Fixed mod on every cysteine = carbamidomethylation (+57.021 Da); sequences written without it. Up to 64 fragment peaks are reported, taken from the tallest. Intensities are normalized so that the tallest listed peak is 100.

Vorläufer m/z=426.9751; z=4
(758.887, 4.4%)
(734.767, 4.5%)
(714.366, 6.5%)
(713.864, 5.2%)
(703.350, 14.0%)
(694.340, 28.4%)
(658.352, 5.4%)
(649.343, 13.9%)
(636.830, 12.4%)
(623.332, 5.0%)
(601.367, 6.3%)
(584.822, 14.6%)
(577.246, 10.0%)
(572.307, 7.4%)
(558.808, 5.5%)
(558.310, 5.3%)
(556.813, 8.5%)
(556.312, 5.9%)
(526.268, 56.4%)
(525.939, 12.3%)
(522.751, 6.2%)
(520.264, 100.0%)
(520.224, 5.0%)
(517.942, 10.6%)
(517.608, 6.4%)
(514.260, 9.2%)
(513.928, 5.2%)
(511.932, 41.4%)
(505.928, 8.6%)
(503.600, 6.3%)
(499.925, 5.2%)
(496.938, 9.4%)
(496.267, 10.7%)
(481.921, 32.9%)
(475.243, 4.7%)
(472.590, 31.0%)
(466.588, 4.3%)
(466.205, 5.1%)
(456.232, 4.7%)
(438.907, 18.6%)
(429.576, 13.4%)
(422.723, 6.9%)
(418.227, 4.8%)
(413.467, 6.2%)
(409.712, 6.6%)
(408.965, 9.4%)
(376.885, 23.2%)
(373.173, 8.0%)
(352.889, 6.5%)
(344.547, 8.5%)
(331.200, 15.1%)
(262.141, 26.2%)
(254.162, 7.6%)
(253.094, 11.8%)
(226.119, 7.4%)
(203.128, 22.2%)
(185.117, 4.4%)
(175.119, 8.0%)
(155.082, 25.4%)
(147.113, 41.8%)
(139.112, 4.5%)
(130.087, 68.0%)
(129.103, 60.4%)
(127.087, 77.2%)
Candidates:
1) GPPRPRPVRDGEEDK (confidence 0.99)
Modified residues: none | Calculated monoisotopic mass: 1703.8703 Da | Precursor error: +0.6 ppm | Intensity explained: 58%
Interpreted peaks:
(758.887, 4.4%) ?
(734.767, 4.5%) ?
(714.366, 6.5%) b13-NH3++ 13C
(713.864, 5.2%) b13-NH3++
(703.350, 14.0%) ?
(694.340, 28.4%) ?
(658.352, 5.4%) ?
(649.343, 13.9%) b12-NH3++
(636.830, 12.4%) ?
(623.332, 5.0%) ?
(601.367, 6.3%) ?
(584.822, 14.6%) b11-NH3++
(577.246, 10.0%) y5
(572.307, 7.4%) ?
(558.808, 5.5%) ?
(558.310, 5.3%) ?
(556.813, 8.5%) ?
(556.312, 5.9%) b10-NH3++
(526.268, 56.4%) ?
(525.939, 12.3%) ?
(522.751, 6.2%) y9++
(520.264, 100.0%) b14+++
(520.224, 5.0%) y4
(517.942, 10.6%) y13+++ 13C
(517.608, 6.4%) y13+++
(514.260, 9.2%) ?
(513.928, 5.2%) ?
(511.932, 41.4%) ?
(505.928, 8.6%) ?
(503.600, 6.3%) ?
(499.925, 5.2%) ?
(496.938, 9.4%) ?
(496.267, 10.7%) ?
(481.921, 32.9%) b13+++
(475.243, 4.7%) ?
(472.590, 31.0%) ?
(466.588, 4.3%) ?
(466.205, 5.1%) ?
(456.232, 4.7%) ?
(438.907, 18.6%) b12+++
(429.576, 13.4%) ?
(422.723, 6.9%) precursor-NH3++++
(418.227, 4.8%) ?
(413.467, 6.2%) ?
(409.712, 6.6%) ?
(408.965, 9.4%) ?
(376.885, 23.2%) b10+++
(373.173, 8.0%) y3-H2O
(352.889, 6.5%) ?
(344.547, 8.5%) ?
(331.200, 15.1%) b6++
(262.141, 26.2%) y2
(254.162, 7.6%) internal PR
(253.094, 11.8%) ?
(226.119, 7.4%) ?
(203.128, 22.2%) ?
(185.117, 4.4%) ?
(175.119, 8.0%) ?
(155.082, 25.4%) b2
(147.113, 41.8%) y1
(139.112, 4.5%) ?
(130.087, 68.0%) y1-NH3
(129.103, 60.4%) y1-H2O
(127.087, 77.2%) a2

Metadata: Species: Sparus aurata. The digesting enzyme was trypsin. The peptides were measured on Q Exactive.